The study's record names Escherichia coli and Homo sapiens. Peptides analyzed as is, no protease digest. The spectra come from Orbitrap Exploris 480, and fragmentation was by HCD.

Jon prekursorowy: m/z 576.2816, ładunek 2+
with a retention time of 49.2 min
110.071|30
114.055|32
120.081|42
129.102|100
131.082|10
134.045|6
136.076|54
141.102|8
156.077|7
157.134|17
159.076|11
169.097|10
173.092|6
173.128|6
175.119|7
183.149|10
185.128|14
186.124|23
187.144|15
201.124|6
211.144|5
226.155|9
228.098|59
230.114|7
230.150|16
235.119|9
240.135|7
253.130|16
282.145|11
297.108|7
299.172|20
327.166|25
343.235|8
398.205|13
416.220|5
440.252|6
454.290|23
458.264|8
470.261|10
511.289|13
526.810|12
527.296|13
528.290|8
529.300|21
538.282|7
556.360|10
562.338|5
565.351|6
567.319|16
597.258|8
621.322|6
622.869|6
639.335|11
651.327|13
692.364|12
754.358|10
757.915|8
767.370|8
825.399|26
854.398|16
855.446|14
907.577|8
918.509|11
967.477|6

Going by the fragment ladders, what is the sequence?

In neutral form, the 2+ precursor at m/z 576.2816 has a mass of 1150.549 Da.

y series read C-terminus first; origin at water plus a proton (19.018):
y1 134.045: +115.027 = D
y2 297.108: +163.063 = Y
y4 538.282: +241.174 = possibly K + L/I
y5 639.335: +101.053 = T
y6 754.358: +115.023 = D
y7 825.399: +71.041 = A
The gap from the last y ion to the whole peptide (MH+) is 326.16, which corresponds to a gap, not read here

b ions in order from the N-terminus, measured from a proton (1.007):
b1 114.055: +113.048 = A with the terminal +42.01
b2 228.098: +114.043 = N
b3 327.166: +99.068 = V
b4 398.205: +71.039 = A

Sequence with mass gaps: (ac)-ANVADT[241.174]YD.

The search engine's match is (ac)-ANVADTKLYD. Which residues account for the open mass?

241.174 = KL (calculated 241.179)
Whole peptide: calculated 1150.551 Da, measured 1150.549.

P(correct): 0.99
Peak annotations: {"y1": 134.045, "y2": 297.108, "y4": 538.282, "y5": 639.335, "y6": 754.358, "y7": 825.399, "b1": 114.055, "b2": 228.098, "b3": 327.166, "b4": 398.205, "y5-H2O": 621.322, "b6-NH3": 597.258, "a3": 299.172, "internal TKL": 343.235, "internal DTKL": 458.264, "Imm-Y": 136.076}